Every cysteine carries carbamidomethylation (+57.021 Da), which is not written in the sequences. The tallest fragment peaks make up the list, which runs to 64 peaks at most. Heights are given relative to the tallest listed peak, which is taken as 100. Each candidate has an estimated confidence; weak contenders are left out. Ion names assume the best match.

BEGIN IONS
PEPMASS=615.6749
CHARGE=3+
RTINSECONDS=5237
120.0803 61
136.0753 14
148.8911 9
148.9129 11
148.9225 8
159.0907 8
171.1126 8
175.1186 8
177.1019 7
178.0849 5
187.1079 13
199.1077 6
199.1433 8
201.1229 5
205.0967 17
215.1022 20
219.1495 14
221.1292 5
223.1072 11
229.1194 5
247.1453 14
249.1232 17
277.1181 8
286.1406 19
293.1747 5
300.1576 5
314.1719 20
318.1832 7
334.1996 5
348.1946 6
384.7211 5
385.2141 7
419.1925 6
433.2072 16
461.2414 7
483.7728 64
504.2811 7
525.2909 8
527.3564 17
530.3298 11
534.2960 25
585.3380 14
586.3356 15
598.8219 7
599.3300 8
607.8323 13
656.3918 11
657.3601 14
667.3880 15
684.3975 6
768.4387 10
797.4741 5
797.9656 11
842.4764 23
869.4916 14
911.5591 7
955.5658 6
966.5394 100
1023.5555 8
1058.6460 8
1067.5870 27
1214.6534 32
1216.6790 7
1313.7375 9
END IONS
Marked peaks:
175.1186 → y1 +R
530.3298 → y4 +EII
667.3880 → y5 +H
334.1996 → y5++
768.4387 → y6 +T
384.7211 → y6++
869.4916 → y7 +T
966.5394 → y8 +P
483.7728 → y8++
1067.5870 → y9 +T
534.2960 → y9++
1214.6534 → y10 +F
607.8323 → y10++
1313.7375 → y11 +V
657.3601 → y11++
205.0967 → b2 +FG
318.1832 → b3 +I
433.2072 → b4 +D
525.2909 → y9-H2O++
598.8219 → y10-H2O++
177.1019 → a2
171.1126 → GI internal
187.1079 → DV-CO internal
199.1077 → TP internal
199.1433 → VV internal
201.1229 → ID-CO internal
215.1022 → DV internal
219.1495 → VF-CO internal
221.1292 → FT-CO internal
229.1194 → ID internal
247.1453 → VF internal
249.1232 → FT internal
286.1406 → GID internal
300.1576 → TPT internal
314.1719 → DVV internal
348.1946 → VFT internal
461.2414 → DVVF internal
120.0803 → imm F
Suggested sequence: FGIDVVFTPTTHEIIR (confidence 90%)
Modifications: none
Calculated mass: 1843.9832 Da
Precursor mass error: +10.6 ppm
Matched intensity: 72%
Cleavages seen: 12 of 15
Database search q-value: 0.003
From protein: Nucleolar protein 5, putative (TGME49_205510, S8F8S4)
Residues: 106-121
Protein's organism: Toxoplasma gondii
Measured neutral mass: 1844.003 Da
Order taken from the database: F1-G2, E13-I15

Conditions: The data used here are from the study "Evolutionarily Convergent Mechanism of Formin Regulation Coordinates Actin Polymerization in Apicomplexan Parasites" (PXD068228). The sample material stems from Toxoplasma gondii ME49. Experimental condition: strain: ME49; extract: in-gel tryptic digest. Proteolysis: trypsin. MS/MS acquired on Orbitrap Eclipse.